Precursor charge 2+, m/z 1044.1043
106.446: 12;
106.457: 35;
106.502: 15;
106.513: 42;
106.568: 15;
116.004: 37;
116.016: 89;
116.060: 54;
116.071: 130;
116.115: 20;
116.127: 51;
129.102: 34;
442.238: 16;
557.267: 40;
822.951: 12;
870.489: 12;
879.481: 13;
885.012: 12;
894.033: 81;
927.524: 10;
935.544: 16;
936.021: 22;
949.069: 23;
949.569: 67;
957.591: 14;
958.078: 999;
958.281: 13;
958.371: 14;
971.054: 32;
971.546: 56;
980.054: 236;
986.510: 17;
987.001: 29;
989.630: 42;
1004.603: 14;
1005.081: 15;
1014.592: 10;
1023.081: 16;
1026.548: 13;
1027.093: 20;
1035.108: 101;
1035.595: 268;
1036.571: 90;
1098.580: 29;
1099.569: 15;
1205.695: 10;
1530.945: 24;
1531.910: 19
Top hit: GDLRDVLLSENRFKLLAK - 0.90
PTMs: none | Chemical formula: C93H159N27O27 | Precursor mass error: +2.0 ppm | Explained intensity: 58% | From protein: Pyruvate flavodoxin/ferredoxin oxidoreductase domain protein (Amuc_0799, B2UQ98) | Residues: 1138-1155 | Protein's organism: Akkermansia muciniphila | Measured neutral mass: 2086.194 Da
Fragment ions:
y(1)-H2O: 129.102
b(4): 442.238
b(5): 557.267
b(15)-NH3^2: 870.489
b(16)^2: 935.544
y(16)-H2O^2: 949.069
y(16)-NH3^2: 949.569
y(16)^2: 958.078
b(17)^2: 971.054
y(8): 989.630
precursor-H2O^2: 1035.108
precursor-NH3^2: 1035.595
b(10): 1098.580
y(10): 1205.695
y(13): 1530.945

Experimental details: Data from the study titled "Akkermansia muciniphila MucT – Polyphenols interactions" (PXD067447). The sample originates from Akkermansia muciniphila ATCC BAA-835. Sample details: strain: MucT (ATCC BAA-835); material: cells; medium: basal medium; treatment: vehicle control; time: 21 h. Digest: trypsin. Spectra were recorded on Orbitrap Exploris 480 using HCD fragmentation.